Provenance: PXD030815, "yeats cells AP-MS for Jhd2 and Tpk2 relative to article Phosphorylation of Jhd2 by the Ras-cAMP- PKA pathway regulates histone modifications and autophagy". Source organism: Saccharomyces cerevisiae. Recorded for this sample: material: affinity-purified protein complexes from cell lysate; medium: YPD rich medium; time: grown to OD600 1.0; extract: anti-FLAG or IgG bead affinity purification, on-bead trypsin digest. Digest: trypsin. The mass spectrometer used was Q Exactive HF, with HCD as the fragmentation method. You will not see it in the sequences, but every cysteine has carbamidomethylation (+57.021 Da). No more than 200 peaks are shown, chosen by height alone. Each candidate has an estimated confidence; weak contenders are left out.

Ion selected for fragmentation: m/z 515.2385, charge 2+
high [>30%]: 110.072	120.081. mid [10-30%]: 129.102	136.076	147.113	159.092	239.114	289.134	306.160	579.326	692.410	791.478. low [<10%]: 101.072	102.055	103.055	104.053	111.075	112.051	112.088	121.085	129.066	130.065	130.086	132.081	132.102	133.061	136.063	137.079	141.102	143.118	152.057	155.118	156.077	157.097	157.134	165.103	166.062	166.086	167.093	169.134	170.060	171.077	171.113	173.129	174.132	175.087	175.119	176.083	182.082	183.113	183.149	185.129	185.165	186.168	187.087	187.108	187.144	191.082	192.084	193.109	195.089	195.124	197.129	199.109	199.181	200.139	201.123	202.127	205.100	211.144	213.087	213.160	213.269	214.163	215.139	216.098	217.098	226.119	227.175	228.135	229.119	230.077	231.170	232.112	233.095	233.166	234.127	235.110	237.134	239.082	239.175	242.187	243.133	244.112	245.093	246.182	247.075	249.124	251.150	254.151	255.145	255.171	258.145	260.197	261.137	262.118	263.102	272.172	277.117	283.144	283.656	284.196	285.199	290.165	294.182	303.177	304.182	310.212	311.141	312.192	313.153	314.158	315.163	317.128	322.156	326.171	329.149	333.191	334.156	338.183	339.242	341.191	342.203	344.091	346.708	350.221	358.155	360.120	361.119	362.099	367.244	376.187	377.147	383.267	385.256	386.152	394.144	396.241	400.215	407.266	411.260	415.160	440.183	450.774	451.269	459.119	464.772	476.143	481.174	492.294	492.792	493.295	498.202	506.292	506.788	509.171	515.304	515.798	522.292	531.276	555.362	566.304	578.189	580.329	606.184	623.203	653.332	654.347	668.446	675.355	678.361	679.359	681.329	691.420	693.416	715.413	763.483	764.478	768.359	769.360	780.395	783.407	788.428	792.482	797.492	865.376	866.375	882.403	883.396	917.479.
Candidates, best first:
  FNDMDFLK: 98%
Calculated mass: 1028.4637 Da; Precursor mass error: -1.2 ppm; Matched intensity: 28%; Bond coverage: 7 of 7; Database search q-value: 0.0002; Precursor neutral mass: 1028.462 Da; Termini: one end was not made by the enzyme
Fragment assignments:
m/z 104.053: imm(M)
m/z 120.081: imm(F)
m/z 121.085: imm(F) isotope
m/z 129.102: y1-H2O
m/z 130.086: y1-NH3
m/z 147.113: y1
m/z 234.127: a2
m/z 242.187: y2-H2O
m/z 245.093: b2-NH3
m/z 260.197: y2
m/z 262.118: b2
m/z 360.120: b3-NH3
m/z 361.119: int(NDM)
m/z 362.099: int(DMD)
m/z 376.187: int(DFL)
m/z 377.147: b3
m/z 394.144: int(MDF)
m/z 407.266: y3
m/z 476.143: int(NDMD)
m/z 509.171: int(DMDF)
m/z 522.292: y4
m/z 606.184: b5-NH3
m/z 653.332: y5
m/z 768.359: y6
m/z 769.360: y6 isotope
m/z 865.376: y7-NH3
m/z 866.375: y7-NH3 isotope
m/z 882.403: y7